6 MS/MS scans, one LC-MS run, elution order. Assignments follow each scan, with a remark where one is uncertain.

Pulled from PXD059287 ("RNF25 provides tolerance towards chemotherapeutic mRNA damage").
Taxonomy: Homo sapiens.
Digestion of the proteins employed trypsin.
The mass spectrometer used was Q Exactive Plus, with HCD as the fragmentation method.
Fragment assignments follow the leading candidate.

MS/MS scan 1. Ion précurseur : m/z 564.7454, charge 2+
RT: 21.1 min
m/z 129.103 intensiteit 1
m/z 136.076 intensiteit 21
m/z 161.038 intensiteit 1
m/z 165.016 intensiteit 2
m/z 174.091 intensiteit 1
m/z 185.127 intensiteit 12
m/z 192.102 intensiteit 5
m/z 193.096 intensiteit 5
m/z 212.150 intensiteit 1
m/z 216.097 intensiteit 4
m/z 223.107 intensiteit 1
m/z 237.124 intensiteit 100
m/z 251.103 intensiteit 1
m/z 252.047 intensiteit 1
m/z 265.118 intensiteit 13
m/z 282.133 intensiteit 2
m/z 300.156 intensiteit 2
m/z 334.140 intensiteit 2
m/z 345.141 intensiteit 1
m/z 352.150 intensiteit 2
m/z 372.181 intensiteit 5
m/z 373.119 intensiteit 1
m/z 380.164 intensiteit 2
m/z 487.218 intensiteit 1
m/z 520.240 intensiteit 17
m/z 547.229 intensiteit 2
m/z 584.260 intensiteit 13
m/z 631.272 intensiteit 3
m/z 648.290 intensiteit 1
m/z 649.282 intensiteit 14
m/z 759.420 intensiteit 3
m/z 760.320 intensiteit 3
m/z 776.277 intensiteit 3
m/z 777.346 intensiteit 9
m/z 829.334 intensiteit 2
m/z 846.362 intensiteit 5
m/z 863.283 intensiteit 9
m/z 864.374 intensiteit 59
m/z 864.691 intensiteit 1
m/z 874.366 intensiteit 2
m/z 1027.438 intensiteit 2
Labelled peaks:
ion	m/z
y1	185.127
y2	300.156
y4	520.240
y5	649.282
y6	777.346
y7	864.374
y8	1027.438
b2	265.118
b3	352.150
b7	829.334
y5-H2O	631.272
y6-NH3	760.320
y7-H2O	846.362
b3-H2O	334.140
a2	237.124
SQ internal	216.097
YS-CO internal	223.107
YS internal	251.103
SQE internal	345.141
imm(Y)	136.076
Likeliest peptide: TYSQEGYDR(+10.01) (99%)
Mods: a heavy SILAC label on R9 | Monoisotopic mass: 1127.4759 Da | Error: +0.3 ppm

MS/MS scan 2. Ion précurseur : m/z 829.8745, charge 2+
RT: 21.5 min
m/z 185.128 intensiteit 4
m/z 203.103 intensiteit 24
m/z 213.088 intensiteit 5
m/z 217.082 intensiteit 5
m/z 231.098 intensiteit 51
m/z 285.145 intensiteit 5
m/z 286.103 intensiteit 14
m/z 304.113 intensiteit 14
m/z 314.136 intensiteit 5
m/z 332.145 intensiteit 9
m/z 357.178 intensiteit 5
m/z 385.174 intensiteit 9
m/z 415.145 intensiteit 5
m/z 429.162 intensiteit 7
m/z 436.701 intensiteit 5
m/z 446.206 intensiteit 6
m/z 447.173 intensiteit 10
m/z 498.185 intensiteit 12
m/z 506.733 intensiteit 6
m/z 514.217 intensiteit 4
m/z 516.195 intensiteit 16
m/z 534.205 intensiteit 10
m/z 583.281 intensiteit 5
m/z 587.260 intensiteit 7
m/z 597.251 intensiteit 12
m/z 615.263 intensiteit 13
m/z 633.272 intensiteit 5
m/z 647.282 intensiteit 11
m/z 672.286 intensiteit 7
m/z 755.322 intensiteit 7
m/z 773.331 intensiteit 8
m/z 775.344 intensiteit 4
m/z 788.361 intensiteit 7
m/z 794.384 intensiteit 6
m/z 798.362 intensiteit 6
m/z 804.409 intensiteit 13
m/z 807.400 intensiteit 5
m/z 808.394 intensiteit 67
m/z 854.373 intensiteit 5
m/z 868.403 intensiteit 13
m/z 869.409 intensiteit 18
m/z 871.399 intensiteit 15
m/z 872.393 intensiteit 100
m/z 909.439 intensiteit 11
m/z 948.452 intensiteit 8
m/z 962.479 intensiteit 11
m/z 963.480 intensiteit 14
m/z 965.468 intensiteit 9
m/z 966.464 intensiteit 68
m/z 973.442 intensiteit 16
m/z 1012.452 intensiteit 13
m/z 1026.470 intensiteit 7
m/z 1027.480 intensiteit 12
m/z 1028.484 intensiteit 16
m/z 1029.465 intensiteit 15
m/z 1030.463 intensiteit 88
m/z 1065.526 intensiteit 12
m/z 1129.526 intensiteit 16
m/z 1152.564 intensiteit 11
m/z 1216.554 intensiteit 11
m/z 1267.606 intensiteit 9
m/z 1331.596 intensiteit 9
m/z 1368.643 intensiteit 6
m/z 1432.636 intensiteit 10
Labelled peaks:
ion	m/z
y8	868.403
y10	1026.470
b2	231.098
b3	332.145
b4	447.173
b5	534.205
b6	633.272
y8-CH4SO	804.409
y10-CH4SO	962.479
b2-H2O	213.088
b3-H2O	314.136
b4-H2O	429.162
b5-H2O	516.195
b6-H2O	615.263
b7-H2O	672.286
b8-H2O	773.331
a2	203.103
TDS-H2O internal	286.103
TDS internal	304.113
Likeliest peptide: TETDSVGTPQSNGGM(+15.99)R(+6.02) (90%)
Mods: oxidation on M15 and a heavy SILAC label on R16 | Monoisotopic mass: 1657.7309 Da | Error: +2.1 ppm

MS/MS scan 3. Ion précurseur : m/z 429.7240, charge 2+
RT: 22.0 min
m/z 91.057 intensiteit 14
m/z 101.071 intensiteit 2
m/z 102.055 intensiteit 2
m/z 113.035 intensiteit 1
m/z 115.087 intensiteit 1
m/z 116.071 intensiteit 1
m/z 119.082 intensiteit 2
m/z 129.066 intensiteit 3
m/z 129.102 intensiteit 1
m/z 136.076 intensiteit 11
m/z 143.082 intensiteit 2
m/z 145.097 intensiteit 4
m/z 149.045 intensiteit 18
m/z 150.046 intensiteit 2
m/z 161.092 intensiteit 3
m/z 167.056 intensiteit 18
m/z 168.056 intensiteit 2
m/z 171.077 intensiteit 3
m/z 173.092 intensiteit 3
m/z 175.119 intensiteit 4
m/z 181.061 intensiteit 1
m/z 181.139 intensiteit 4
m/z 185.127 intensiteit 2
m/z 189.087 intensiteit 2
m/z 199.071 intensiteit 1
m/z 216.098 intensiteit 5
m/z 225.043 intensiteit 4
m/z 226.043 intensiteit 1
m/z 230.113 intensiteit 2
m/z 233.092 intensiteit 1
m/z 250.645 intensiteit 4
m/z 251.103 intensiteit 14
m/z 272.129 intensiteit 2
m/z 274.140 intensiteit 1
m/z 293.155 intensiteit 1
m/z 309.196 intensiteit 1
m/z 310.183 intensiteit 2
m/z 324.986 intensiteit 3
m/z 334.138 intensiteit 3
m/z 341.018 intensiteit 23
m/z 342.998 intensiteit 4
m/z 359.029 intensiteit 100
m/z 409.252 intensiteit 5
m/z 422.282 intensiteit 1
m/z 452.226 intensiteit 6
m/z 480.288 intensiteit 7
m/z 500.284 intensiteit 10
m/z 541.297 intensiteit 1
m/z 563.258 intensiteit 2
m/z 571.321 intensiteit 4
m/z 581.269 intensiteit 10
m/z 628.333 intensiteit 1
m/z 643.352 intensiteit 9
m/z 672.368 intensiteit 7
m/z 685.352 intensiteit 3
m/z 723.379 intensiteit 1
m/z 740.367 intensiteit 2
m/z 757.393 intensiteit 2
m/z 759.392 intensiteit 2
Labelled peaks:
ion	m/z
y1	181.139
y2	310.183
y3	409.252
y4	480.288
y5	643.352
y6	757.393
b2	216.098
y2-NH3	293.155
y6-NH3	740.367
b2-NH3	199.071
imm(E)	102.055
imm(Y)	136.076
Likeliest peptide: TNYAVER(+6.02) (90%)
Mods: a heavy SILAC label on R7 | Monoisotopic mass: 857.4339 Da | Error: -0.5 ppm

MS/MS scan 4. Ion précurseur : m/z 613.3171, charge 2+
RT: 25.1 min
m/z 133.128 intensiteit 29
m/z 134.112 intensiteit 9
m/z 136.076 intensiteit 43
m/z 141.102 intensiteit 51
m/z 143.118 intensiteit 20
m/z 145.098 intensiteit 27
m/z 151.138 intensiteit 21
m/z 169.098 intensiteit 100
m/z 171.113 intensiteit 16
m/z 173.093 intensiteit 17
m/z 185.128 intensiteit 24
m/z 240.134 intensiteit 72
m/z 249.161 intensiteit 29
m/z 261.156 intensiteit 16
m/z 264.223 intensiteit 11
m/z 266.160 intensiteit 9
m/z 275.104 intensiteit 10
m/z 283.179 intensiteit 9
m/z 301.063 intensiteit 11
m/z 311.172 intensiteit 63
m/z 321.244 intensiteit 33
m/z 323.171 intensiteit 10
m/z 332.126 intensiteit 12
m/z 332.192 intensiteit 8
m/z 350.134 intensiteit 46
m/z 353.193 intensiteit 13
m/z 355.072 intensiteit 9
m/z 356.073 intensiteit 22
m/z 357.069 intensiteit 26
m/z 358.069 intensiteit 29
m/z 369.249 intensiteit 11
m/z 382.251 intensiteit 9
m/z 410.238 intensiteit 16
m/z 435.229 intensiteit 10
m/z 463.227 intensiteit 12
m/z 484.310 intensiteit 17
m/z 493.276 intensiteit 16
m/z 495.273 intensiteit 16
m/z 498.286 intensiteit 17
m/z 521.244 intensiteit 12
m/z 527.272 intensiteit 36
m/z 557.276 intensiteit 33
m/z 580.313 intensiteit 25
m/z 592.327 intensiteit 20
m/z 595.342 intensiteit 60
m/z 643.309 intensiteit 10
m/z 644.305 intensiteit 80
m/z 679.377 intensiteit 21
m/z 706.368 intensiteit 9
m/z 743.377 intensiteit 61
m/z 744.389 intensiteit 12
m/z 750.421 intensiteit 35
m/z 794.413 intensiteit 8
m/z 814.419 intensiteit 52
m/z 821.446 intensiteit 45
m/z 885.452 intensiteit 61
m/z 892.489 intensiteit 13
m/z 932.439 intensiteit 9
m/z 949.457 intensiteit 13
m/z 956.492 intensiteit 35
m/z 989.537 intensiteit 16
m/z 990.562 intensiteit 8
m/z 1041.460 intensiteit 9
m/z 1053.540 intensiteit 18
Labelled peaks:
ion	m/z
y1	185.128
y4	557.276
y5	644.305
y6	743.377
y7	814.419
y8	885.452
y9	956.492
y10	1053.540
y10++	527.272
b2	173.093
y4-CH4SO	493.276
y5-CH4SO	580.313
y6-CH4SO	679.377
y7-CH4SO	750.421
y9-CH4SO	892.489
y10-CH4SO	989.537
y10-CH4SO++	495.273
b4-H2O	323.171
a2	145.098
APA internal	240.134
APAA internal	311.172
SPM(+15.99) internal	332.126
PAAAV internal	410.238
Likeliest peptide: TAPAAAVSPM(+15.99)QR(+10.01) (99%)
Mods: oxidation on M10 and a heavy SILAC label on R12 | Monoisotopic mass: 1224.6160 Da | Error: +3.0 ppm

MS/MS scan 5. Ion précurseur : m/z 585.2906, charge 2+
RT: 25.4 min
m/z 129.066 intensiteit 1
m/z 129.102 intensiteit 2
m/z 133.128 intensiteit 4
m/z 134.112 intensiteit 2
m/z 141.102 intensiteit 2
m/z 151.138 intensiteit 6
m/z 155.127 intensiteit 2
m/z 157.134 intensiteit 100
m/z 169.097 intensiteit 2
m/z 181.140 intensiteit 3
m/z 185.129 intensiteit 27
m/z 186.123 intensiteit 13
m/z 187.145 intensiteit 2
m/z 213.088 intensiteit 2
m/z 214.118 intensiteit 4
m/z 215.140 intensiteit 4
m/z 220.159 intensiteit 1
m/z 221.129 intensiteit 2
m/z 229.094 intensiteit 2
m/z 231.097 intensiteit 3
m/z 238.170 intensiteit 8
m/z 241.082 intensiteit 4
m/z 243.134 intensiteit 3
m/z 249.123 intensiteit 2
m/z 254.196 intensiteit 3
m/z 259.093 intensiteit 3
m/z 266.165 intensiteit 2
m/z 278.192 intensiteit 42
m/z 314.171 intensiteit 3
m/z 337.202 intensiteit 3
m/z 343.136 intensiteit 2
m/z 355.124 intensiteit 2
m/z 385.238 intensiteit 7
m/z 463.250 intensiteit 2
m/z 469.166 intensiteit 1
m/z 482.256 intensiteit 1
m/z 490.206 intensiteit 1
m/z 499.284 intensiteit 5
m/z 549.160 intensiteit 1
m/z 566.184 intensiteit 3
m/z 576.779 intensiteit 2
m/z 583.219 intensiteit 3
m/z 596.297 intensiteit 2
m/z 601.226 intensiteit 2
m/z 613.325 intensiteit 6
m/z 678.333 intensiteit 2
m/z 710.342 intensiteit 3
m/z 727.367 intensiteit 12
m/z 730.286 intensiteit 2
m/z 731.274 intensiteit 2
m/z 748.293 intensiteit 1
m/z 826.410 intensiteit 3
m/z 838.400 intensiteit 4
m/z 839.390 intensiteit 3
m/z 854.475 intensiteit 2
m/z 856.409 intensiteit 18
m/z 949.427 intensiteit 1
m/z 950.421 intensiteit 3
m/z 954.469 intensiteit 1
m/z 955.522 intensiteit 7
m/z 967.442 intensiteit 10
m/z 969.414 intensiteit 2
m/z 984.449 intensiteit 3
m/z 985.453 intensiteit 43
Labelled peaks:
ion	m/z
y1	151.138
y2	238.170
y3	385.238
y4	499.284
y5	613.325
y6	727.367
y7	856.409
y8	985.453
b2	185.129
b3	314.171
y1-H2O	133.128
y1-NH3	134.112
y2-H2O	220.159
y4-NH3	482.256
y5-NH3	596.297
y6-NH3	710.342
y7-H2O	838.400
y7-NH3	839.390
y8-H2O	967.442
a2	157.134
parent-NH3++	576.779
IE-CO internal	215.140
NN internal	229.094
EE-CO internal	231.097
EE-H2O internal	241.082
IE internal	243.134
EE internal	259.093
NNN internal	343.136
NNNF internal	490.206
Likeliest peptide: AIEENNNFSK(+4.03) (50%) / ALEENNNFSK(+4.03) (50%)

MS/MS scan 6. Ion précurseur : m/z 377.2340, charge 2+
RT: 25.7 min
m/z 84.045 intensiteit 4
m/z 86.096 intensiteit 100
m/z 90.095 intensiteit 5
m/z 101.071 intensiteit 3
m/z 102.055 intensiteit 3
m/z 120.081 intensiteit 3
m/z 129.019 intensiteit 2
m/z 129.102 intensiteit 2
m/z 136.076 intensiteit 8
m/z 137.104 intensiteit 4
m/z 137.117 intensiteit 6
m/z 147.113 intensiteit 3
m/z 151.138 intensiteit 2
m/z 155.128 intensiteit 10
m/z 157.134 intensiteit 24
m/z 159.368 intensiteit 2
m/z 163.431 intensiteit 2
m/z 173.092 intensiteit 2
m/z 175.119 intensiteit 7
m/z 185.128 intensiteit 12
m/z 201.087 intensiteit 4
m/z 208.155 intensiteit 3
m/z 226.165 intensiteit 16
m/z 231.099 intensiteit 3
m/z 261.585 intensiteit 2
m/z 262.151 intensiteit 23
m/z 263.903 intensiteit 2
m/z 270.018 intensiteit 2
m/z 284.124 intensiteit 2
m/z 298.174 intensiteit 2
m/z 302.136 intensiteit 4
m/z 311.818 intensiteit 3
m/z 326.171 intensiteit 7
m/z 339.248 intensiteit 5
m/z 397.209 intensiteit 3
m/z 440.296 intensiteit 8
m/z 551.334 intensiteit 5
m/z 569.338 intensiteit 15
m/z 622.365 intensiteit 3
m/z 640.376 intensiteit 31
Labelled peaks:
ion	m/z
y1	155.128
y2	226.165
y3	339.248
y4	440.296
y5	569.338
y6	640.376
b2	185.128
y1-H2O	137.117
y2-H2O	208.155
y6-H2O	622.365
b4-H2O	397.209
a2	157.134
AE-CO internal	173.092
AE internal	201.087
ET internal	231.099
AET-H2O internal	284.124
AET internal	302.136
imm(E-H2O)	84.045
imm(L/I)	86.096
imm(E)	102.055
Likeliest peptide: LAETLAK(+8.01) (99%)
Mods: a heavy SILAC label on K7 | Monoisotopic mass: 752.4524 Da | Error: +1.4 ppm